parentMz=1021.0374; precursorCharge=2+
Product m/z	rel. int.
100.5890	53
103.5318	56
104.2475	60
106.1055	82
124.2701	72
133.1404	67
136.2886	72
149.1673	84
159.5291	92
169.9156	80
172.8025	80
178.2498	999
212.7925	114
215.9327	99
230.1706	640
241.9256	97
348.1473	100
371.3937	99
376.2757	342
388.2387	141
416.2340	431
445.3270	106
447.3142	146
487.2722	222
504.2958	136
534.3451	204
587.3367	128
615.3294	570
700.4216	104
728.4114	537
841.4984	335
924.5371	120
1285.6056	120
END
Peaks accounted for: 376.28 (y1) | 447.31 (y2) | 534.35 (y3) | 416.23 (b2) | 487.27 (b3) | 615.33 (b4) | 728.41 (b5) | 841.50 (b6) | 924.54 (b7-CH4SO) | 388.24 (a2) | 587.34 (a4) | 700.42 (a5) | 230.17 (intact tag)
Best hit: [TMT6plex]-GEAQLLM[Oxidation]NEFESAK[TMT6plex] [secure, 99%]
Modifications: a TMT 6/10/11-plex tag on the N-terminus, oxidation on M7 and a TMT 6/10/11-plex tag on K14
Calculated monoisotopic mass: 2040.0603 Da
Precursor error: -0.0 ppm
Matched intensity: 59%
Backbone bonds with an ion: 8 of 13
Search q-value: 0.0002
Source protein: Peptidyl-prolyl cis-trans isomerase FKBP5 (FKBP5, Q13451)
Position in protein: 358-371
Observed mass: 2040.060 Da

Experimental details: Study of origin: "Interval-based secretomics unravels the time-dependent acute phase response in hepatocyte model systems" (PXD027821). The sample material stems from Homo sapiens. Recorded for this sample: material: secretome (cell culture supernatant). Protease used: trypsin. Mass spectrometer: Q Exactive.